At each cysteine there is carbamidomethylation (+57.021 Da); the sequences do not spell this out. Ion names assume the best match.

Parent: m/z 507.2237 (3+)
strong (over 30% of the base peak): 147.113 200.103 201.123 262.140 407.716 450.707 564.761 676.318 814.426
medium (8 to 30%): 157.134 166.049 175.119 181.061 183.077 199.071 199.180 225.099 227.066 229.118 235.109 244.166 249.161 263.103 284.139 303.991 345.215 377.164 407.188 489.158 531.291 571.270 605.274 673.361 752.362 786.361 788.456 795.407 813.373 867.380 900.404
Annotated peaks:
ion	m/z
y1+ +K	147.113
y2+ +D	262.140
y3+ +D	377.164
y5+ +LD	605.274
y6+ +A	676.318
y7+ +H	813.373
y7++	407.188
y8+ +S	900.404
y8++	450.707
y10++ +DL	564.761
b2-H2O+	227.066
b4-H2O+	489.158
Plausible peptides:
1. EDFDLSHALDDDK - 99%
Modified residues: none | Monoisotopic mass: 1518.6474 Da | Share of listed intensity explained: 32% | Protein match: CD99 molecule (CD99, A0A3Q1NN33) | Taxon: Bos taurus

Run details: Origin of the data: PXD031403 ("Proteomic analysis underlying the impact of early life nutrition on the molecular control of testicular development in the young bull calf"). Sample organism: Bos taurus. The sample: material: testes parenchyma. Proteins were cut into peptides with trypsin. Peptides were fragmented with HCD and the spectra were recorded on Q Exactive.